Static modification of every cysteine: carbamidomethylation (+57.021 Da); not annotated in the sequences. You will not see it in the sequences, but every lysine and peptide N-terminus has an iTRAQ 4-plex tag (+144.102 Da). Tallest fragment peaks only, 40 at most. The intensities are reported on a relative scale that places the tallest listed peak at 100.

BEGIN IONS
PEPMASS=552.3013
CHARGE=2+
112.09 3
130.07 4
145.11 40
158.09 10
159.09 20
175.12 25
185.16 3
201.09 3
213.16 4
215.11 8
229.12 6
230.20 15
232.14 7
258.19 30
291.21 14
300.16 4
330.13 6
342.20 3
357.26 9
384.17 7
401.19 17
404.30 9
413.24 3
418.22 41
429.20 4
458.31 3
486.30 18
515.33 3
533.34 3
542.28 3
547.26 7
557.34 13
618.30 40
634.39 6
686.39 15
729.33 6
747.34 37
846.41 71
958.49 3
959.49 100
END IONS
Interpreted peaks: y1 +R = 175.12; y2 +G = 232.14; y3 +W = 418.22; y4 +E = 547.26; y5 +A = 618.30; y6 +E = 747.34; y7 +V = 846.41; b1 +L = 258.19; b2 +V = 357.26; b3 +E = 486.30; b4 +A = 557.34; b5 +E = 686.39; y1-NH3 = 158.09; y2-NH3 = 215.11; y3-NH3 = 401.19; y6-H2O = 729.33; a1 = 230.20; a3 = 458.31; internal EA = 201.09; internal VE = 229.12; internal VEA = 300.16; internal EAE = 330.13; internal VEAE = 429.20; R-NH3 immonium = 112.09; W immonium = 159.09; whole tag = 145.11
Best candidate: LVEAEWGR (99%)
Monoisotopic mass: 1102.5893 Da
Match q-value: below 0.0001
Source protein: RIB43A-like with coiled-coils protein 1 (Ribc1, Q9D0B8)
Protein positions: 305-312
Measured neutral mass: 1102.588 Da
Order taken from the database: none

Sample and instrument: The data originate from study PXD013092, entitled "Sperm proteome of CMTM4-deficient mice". Sample source (organism): Mus musculus. Recorded for this sample: material: sperm; itraq mix: Cmtm4 knockout and wild type. The proteins were cleaved with trypsin. Source instrument: Q Exactive.